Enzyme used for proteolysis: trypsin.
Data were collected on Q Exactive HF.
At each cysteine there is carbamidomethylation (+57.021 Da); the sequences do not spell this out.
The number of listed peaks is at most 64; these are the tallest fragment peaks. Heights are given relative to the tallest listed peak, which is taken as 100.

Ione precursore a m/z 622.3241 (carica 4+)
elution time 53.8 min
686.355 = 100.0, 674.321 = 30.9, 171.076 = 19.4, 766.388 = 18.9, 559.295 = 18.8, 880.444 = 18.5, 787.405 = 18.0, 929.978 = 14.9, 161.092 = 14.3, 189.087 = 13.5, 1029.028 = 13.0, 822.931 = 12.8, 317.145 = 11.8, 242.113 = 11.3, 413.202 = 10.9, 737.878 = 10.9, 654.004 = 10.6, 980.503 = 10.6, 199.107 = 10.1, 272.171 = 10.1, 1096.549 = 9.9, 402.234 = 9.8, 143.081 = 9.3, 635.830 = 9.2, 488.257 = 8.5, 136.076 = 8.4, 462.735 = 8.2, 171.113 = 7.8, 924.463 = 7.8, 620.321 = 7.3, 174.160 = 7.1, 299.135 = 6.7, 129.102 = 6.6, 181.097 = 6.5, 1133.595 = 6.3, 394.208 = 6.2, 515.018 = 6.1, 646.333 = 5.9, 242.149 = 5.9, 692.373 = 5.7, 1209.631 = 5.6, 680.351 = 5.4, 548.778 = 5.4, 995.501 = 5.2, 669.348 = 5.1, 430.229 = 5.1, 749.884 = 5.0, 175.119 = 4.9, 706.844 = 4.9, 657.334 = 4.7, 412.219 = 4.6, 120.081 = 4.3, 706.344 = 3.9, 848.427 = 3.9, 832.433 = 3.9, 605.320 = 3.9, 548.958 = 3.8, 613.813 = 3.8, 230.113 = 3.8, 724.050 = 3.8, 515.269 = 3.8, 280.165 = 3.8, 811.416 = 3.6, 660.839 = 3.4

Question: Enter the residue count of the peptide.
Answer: 25 amino acid residues.

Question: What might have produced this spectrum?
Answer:
1. STAGLPTVDLGHQITAHIDAGAGQR, probability 99%

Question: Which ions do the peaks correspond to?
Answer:
686.355	y20^3
674.321	y7
171.076	b2-H2O
766.388	y15^2
559.295	y6
880.444	y17^2
787.405	y8
929.978	y18^2
161.092	a2
189.087	b2
1029.028	y20^2
822.931	y16^2
317.145	b4
242.113	b3-H2O
413.202	internal-PTVD
737.878	y14^2
654.004	y19^3
980.503	y19^2
199.107	internal-PT
1096.549	y11
402.234	a5
488.257	y5
462.735	y9^2
171.113	internal-GL
924.463	y9
620.321	y18^3
299.135	b4-H2O
181.097	internal-PT-H2O
394.208	y8^2
242.149	internal-QI
1209.631	y12
548.778	y11^2
995.501	y10
669.348	y13^2
430.229	b5
175.119	y1
412.219	b5-H2O
605.320	y12^2
548.958	y16^3
230.113	internal-TAG
724.050	y21^3
660.839	y13-NH3^2